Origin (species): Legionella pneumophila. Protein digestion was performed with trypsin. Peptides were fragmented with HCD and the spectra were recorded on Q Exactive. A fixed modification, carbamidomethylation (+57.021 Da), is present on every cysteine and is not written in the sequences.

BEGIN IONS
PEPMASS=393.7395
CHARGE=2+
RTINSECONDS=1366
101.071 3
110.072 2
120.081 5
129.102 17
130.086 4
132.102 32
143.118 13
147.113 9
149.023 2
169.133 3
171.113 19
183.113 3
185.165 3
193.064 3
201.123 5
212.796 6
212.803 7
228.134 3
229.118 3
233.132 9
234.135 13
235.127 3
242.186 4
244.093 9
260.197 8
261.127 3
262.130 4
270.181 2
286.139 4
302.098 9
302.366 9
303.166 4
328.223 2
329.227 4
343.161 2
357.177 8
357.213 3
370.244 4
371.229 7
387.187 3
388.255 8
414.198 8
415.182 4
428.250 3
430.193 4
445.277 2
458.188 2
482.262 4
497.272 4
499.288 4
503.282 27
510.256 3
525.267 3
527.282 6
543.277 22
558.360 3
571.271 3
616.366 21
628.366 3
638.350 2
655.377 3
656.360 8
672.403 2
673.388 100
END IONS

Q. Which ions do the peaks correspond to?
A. 147.113 [y1 +K], 260.197 [y2 +L], 388.255 [y3 +Q], 503.282 [y4 +D], 616.366 [y5 +I], 673.388 [y6 +G], 171.113 [b2 +LG], 527.282 [b5 +IDQ], 129.102 [y1-H2O], 130.086 [y1-NH3], 242.186 [y2-H2O], 370.244 [y3-H2O], 371.229 [y3-NH3], 655.377 [y6-H2O], 656.360 [y6-NH3], 510.256 [b5-NH3], 143.118 [a2], 499.288 [a5], 201.123 [internal ID-CO], 229.118 [internal ID], 244.093 [internal DQ], 286.139 [internal GID], 357.177 [internal IDQ], 414.198 [internal GIDQ], 101.071 [imm(Q)]

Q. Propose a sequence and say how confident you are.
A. LGIDQLK, 99%

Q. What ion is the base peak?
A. mz=673.388; ion=y6; description=the last 6 residues (GIDQLK), charge 1+

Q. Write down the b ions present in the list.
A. b2 and b5.